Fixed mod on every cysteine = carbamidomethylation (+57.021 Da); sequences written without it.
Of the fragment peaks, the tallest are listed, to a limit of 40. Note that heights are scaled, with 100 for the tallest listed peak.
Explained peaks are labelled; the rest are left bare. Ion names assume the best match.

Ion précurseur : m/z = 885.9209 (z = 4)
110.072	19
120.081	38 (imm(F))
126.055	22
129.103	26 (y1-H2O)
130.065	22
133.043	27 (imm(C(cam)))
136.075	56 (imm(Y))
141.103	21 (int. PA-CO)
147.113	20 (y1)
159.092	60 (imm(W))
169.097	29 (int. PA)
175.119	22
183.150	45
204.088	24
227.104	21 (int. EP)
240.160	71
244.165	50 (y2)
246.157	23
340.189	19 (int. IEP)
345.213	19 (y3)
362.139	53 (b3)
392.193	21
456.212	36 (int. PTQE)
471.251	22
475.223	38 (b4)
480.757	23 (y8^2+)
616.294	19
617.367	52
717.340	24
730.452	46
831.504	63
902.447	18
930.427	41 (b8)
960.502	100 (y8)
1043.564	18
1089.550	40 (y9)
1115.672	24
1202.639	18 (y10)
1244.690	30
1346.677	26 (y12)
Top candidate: VM[+15.9949]DLPTQEPALGTTCYASGWGSIEPEEFLTPK - probable, 90%
Modified residues: oxidation on M2
Error: +1.9 ppm
Share of listed intensity explained: 57%
Bond coverage: 10 of 31
Taxon: Homo sapiens
Residues the ladder does not order: V1-D3, P5-E8, P9-W20, G21-S22, P25-L29

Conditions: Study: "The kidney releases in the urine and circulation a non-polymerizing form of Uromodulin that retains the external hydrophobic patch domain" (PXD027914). In terms of species, the sample is from Homo sapiens. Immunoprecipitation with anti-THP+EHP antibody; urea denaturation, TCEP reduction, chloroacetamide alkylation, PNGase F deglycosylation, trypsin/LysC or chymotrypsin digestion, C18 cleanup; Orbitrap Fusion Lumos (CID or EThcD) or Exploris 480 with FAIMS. Protein digestion was performed with trypsin. Fragmentation: HCD.